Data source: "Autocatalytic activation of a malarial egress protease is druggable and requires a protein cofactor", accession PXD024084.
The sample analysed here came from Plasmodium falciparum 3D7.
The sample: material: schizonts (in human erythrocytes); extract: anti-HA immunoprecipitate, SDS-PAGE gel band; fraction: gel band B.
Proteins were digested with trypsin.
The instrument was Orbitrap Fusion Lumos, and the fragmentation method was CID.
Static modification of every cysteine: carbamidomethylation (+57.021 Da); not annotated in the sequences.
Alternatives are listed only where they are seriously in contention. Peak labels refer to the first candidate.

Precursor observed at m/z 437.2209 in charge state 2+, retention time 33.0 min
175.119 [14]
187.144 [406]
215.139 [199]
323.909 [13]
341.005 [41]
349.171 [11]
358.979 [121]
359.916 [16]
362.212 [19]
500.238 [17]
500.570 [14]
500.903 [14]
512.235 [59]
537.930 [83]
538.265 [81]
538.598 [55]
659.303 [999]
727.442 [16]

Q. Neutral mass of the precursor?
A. M = (m/z − 1.00728) × 2 = 872.427 Da.

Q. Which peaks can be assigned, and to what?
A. a2 187.144 | b2 215.139 | y3 349.171 | y4 512.235 | y5 659.303

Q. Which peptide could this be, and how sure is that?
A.
#1 TIFYSDK, 95%

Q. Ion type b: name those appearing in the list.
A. b2.

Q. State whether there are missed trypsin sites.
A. Zero.

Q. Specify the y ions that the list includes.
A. y3, y4 and y5.

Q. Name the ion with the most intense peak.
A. The ion observed at m/z 659.303 is y5. It represents the last 5 residues (FYSDK), charge 1+.